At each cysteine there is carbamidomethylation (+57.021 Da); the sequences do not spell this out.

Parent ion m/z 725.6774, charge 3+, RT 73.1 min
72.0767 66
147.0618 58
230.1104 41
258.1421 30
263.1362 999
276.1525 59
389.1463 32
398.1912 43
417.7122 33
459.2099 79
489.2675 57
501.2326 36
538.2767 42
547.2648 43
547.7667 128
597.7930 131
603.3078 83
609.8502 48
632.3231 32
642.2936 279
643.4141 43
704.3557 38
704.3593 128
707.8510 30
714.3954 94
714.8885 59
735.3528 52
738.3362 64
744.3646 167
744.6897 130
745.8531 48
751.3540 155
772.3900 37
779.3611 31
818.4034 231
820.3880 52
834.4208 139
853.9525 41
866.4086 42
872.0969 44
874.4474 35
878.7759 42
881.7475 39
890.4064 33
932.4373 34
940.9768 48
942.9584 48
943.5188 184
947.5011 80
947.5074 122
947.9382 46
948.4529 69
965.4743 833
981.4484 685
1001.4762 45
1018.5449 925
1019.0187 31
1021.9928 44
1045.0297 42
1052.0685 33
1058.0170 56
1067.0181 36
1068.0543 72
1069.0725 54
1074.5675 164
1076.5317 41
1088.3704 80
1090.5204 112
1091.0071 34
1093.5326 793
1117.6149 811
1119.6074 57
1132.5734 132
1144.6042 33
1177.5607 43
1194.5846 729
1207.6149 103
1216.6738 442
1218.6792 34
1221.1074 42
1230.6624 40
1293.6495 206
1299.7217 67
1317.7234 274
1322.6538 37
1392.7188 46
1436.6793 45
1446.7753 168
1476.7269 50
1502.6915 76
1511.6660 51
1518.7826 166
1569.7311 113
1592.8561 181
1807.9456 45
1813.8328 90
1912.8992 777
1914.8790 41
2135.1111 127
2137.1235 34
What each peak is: no assignments
Plausible peptides: no reliable match

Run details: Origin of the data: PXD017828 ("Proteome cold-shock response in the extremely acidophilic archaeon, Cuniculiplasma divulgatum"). Sample: Cuniculiplasma divulgatum. The sample: strain: S5 (JCM 30642T); material: cells; medium: modified DSMZ medium 88. Peptides were generated by digestion with trypsin.